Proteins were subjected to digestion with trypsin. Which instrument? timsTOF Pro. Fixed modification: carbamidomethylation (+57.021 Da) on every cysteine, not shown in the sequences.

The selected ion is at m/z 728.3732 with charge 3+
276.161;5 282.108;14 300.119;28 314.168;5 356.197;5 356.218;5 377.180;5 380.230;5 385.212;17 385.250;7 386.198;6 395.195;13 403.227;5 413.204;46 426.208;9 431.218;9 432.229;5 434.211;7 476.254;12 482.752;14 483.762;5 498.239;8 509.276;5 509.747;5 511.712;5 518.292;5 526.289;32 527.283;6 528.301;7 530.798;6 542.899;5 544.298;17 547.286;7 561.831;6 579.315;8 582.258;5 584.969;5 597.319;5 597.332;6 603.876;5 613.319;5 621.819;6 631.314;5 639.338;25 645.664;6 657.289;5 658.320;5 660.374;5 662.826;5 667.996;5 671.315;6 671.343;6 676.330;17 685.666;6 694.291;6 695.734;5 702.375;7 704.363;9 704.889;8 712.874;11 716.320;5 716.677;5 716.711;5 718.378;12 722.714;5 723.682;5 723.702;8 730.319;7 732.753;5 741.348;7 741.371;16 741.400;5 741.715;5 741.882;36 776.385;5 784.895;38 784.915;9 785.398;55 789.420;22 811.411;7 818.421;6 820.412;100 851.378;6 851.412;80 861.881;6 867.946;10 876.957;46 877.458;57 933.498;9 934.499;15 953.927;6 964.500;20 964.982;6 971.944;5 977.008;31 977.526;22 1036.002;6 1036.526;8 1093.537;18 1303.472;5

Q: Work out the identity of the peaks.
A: y4 498.239, y7 +PQQ 851.412, y7 2+ 426.208, y8 +L 964.500, y8 2+ 482.752, y9 +E 1093.537, y11 2+ +AL 639.338, y12 2+ +F 712.874, y13 2+ +G 741.371, y14 2+ +S 784.895, y15 2+ +A 820.412, y16 2+ +L 876.957, y17 2+ +L 933.498, y18 2+ +S 977.008, b4 431.218, b5 +L 544.298, b7 +AS 702.375, y12-NH3 2+ 704.363, y14-NH3 2+ 776.385, y15-H2O 2+ 811.411, y16-H2O 2+ 867.946, b3-H2O 300.119, b4-H2O 413.204, b5-H2O 526.289, b6-H2O 597.319, internal LEL 356.218, y14 2+ M+1 785.398, y16 2+ M+1 877.458

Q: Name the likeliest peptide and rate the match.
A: ETSLLASGFALELPQQHADR
Match confidence: 0.99

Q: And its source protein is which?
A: Hsp82 (B3G402), residues 662 to 681 (not unique: other genes encoding it, 11).

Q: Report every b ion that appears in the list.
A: b4, b5 and b7.

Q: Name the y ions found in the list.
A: y4, y7, y8, y9, y11, y12, y13, y14, y15, y16, y17 and y18.